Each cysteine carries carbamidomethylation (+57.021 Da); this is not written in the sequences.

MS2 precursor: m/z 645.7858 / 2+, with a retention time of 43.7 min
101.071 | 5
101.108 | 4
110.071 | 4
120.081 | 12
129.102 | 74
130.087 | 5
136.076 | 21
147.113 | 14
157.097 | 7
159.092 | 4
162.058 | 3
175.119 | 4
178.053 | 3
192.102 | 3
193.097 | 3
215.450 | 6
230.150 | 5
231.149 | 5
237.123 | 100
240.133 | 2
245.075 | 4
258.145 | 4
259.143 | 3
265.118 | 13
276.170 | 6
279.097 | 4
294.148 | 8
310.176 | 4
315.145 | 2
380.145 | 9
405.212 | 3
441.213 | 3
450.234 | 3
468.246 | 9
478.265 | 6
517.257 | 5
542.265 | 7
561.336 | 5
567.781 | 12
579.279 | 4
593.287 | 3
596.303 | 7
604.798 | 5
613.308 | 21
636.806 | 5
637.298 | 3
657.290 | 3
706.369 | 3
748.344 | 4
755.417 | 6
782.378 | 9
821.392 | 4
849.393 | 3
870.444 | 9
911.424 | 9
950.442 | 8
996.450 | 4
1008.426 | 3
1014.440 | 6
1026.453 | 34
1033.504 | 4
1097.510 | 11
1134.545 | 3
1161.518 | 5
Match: TYDEWQGTYK
Confidence: firm, 99%
Could also be: n/a
Modified residues: none
Error: +0.5 ppm
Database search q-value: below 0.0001
Source protein: transketolase (Esi_0002_0327, D7FQF5)
Residues: 369-378
Protein's organism: Ectocarpus siliculosus
Observed mass: 1289.557 Da
Ion assignments:
  101.071 Q immonium
  101.108 K immonium
  129.102 y_1-H2O
  130.087 y_1-NH3
  136.076 Y immonium
  147.113 y_1
  159.092 W immonium
  237.123 a_2
  245.075 DE internal
  265.118 b_2
  279.097 YD internal
  310.176 y_2
  315.145 WQ internal
  380.145 b_3
  450.234 y_4-H2O
  468.246 y_4
  579.279 y_5-NH3
  596.303 y_5
  782.378 y_6
  911.424 y_7
  1026.453 y_8
Looks chimeric with: KFEDIDTFM[Oxidation]K (2+, m/z 645.31): b_2 276.170, y_2 294.148, b_3 405.212, y_3 441.213, y_4 542.265, y_5 657.290, b_7 849.393, y_8 1014.440, y_9 1161.518

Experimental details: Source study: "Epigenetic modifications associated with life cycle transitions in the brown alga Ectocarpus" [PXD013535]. Organism: Ectocarpus siliculosus. Recorded for this sample: strain: Ec32; material: histones from isolated nuclei; extract: acid-extracted histones, SDS-PAGE gel band, protease digest. The digest was prepared with trypsin. These are HCD spectra acquired on Q Exactive HF-X.